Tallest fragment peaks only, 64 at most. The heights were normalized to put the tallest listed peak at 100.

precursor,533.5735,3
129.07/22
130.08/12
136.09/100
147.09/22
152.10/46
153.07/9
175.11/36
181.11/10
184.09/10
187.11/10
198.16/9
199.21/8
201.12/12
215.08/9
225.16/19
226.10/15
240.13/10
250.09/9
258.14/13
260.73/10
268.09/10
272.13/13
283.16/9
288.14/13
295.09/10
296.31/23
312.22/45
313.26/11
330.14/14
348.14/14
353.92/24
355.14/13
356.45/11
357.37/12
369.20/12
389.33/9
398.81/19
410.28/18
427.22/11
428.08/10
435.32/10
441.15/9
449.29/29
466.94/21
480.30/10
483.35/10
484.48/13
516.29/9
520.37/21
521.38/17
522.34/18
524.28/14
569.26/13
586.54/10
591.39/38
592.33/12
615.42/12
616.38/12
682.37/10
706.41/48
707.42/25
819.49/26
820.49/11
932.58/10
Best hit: NS(ph)QEQLLDAAHHR
Assignment confidence: 0.99
Mods: phosphorylation on S2; Chemical formula: C62H100N23O25P; Monoisotopic mass: 1597.6998 Da; Error: -0.7 ppm; Share of listed intensity explained: 38%; Bonds covered: 8 of 12; Protein's organism: Mus musculus; Residues the ladder does not order: N1-Q5
Ion assignments:
ion	m/z
y1	175.11
b2-98	184.09
y4^2	260.73
y2	312.22
y6^2	353.92
y7^2 or b3	410.28
b4-98	441.15
y3	449.29
y8^2	466.94
y4	520.37
b5-98	569.26
y5	591.39
y5 13C	592.33
b6-98	682.37
y6	706.41
y6 13C	707.42
y7	819.49
y7 13C	820.49
y8	932.58

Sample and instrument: The sample derives from Mus musculus. Instrument of acquisition: Orbitrap Fusion Lumos. Expect fragment mass errors of up to 0.5 m/z.